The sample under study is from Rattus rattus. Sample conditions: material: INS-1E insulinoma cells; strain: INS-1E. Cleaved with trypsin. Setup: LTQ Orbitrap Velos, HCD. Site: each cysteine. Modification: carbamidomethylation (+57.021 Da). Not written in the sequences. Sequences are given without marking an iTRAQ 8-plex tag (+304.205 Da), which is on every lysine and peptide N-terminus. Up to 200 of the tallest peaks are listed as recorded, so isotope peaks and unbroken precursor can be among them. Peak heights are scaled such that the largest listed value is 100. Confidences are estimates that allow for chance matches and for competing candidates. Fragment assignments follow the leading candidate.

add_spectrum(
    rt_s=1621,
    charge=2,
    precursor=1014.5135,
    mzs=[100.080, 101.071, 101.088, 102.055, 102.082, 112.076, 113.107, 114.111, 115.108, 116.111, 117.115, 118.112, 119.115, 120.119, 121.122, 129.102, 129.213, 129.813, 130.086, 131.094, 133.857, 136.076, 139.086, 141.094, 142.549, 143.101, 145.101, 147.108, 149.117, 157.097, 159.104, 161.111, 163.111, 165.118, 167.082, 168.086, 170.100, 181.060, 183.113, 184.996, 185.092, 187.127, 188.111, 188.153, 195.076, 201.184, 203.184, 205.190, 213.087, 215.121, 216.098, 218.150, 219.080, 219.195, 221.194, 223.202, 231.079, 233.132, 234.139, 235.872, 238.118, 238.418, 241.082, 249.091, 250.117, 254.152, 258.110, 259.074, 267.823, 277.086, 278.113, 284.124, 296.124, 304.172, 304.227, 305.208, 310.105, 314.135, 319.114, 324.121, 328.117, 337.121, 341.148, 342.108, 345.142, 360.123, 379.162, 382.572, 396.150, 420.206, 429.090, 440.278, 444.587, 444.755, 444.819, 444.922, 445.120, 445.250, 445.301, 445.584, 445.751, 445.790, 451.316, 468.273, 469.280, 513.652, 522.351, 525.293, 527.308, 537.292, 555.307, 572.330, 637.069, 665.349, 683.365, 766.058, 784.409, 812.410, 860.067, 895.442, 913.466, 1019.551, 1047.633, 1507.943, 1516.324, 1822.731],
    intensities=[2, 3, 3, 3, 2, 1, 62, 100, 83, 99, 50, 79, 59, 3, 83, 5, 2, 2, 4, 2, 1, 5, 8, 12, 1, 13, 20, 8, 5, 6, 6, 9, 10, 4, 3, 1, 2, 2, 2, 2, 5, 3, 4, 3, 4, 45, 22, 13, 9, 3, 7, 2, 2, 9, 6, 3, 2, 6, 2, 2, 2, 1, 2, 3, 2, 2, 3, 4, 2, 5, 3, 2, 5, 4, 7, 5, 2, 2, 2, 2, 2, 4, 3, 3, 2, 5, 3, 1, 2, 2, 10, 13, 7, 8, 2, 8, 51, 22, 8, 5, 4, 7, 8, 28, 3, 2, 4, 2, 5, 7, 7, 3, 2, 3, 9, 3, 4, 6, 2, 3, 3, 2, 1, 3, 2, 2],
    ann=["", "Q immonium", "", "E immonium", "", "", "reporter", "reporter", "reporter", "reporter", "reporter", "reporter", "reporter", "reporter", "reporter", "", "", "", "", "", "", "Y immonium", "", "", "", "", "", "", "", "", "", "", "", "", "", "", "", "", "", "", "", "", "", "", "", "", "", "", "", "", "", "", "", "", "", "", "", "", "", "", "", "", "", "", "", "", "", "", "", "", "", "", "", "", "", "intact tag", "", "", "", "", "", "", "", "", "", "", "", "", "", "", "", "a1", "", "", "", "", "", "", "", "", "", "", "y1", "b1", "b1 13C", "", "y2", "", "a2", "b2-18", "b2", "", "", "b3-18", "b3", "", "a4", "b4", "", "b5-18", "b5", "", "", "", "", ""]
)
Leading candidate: YSQETM(ox)EM(ox)AVAK - 0.99
Calculated mass: 2027.0165 Da
Error: -2.0 ppm
Cleavages seen: 7 of 11
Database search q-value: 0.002
Protein: von Willebrand factor A domain-containing protein 5A (Vwa5al1, D4A1U8)
Residues: 462-473
Neutral mass: 2027.012 Da
Order not shown by the fragments: M6-V10